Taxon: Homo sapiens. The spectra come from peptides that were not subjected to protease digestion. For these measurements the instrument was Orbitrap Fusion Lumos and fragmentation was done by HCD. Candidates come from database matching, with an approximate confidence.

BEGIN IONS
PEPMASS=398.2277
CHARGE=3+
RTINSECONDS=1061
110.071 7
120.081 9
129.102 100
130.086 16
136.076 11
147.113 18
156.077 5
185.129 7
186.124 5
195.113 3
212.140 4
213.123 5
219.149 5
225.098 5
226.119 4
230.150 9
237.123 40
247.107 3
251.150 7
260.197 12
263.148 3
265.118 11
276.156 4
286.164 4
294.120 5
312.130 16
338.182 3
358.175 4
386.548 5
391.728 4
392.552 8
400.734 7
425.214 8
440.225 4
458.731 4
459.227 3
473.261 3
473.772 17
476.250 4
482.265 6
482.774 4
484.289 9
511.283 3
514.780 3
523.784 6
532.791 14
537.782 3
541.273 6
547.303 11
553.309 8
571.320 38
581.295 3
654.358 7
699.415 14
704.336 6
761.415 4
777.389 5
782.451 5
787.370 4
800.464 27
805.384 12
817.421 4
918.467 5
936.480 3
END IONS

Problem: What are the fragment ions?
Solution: 129.10: y_1-H2O, 237.12: internal TY-CO, 571.32: y_5, 800.46: y_7, 147.11: y_1, 130.09: y_1-NH3, 312.13: internal SSH, 699.42: y_6, 532.79: y_9^2+, 260.20: y_2, 265.12: internal TY, 136.08: imm Y, 230.15: b_2, 484.29: y_4, 425.21: internal SSHL, 392.55: precursor-NH3^3+, 553.31: y_5-H2O, 110.07: imm H, 400.73: y_7^2+, 251.15: internal HL, 482.27: y_8^2+, 523.78: b_9^2+, 225.10: internal SH, 782.45: y_7-H2O, 294.12: internal SSH-H2O, 213.12: b_2-NH3, 391.73: y_7-H2O^2+, 458.73: b_8-NH3^2+, 476.25: b_4-H2O, 440.23: internal KSSH, 212.14: b_2-H2O, 286.16: y_5^2+, 514.78: b_9-H2O^2+, 338.18: internal SHL, 247.11: internal TY-H2O, 473.26: y_8-H2O^2+

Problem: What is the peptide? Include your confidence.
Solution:
#1 KTYTKSSHLK [99%]